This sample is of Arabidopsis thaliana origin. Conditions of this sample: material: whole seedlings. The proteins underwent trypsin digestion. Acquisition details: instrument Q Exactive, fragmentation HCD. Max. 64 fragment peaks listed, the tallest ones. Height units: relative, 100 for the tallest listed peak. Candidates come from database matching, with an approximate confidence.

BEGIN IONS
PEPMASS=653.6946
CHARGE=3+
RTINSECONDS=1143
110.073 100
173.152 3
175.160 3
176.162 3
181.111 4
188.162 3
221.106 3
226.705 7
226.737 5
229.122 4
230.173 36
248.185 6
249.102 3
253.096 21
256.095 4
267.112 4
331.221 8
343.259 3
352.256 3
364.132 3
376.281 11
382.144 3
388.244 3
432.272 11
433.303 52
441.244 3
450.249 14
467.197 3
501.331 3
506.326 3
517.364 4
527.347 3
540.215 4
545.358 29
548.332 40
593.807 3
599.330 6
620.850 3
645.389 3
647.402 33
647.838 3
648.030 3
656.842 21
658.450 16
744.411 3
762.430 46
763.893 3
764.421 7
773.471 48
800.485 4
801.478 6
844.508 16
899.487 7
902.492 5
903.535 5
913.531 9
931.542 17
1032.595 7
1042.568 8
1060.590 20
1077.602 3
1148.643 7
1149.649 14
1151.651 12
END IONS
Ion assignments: {"Imm-H": 110.073, "y2": 433.303, "b5": 773.471, "y5": 762.430, "y3": 548.332, "cleaved tag": 230.173, "y4": 647.402, "b3": 545.358, "b10^2": 656.842, "int(HD)": 253.096, "b8": 1060.590, "b7": 931.542, "b6": 844.508, "y6^2": 450.249, "y1": 376.281, "b2": 432.272, "b7-H2O": 913.531, "b8-H2O": 1042.568, "b1": 331.221, "y6": 899.487, "a8": 1032.595, "b9^2": 599.330, "a7": 903.535, "a3": 517.364, "int(EH)": 267.112, "int(ID)": 229.122, "int(EHD-H2O)": 364.132, "int(EH-H2O)": 249.102, "y9^2": 593.807, "int(HDVD)": 467.197, "int(EHD)": 382.144, "b12^2": 763.893, "b3-H2O": 527.347, "y6-H2O^2": 441.244, "b10-H2O^2": 647.838}
What it could be:
1) [+229.1629]-TTLIDASEHDVDGK[+229.1629] (high)
Modified residues: a TMT 6/10/11-plex tag on the N-terminus and a TMT 6/10/11-plex tag on K14
Molecular formula: C78[13C]8H141N19[15N]2O30
Mass error: +13.1 ppm
Protein match: PsbP-like protein 1, chloroplastic (PPL1, P82538)
Location: 158-171
Taxon: Arabidopsis thaliana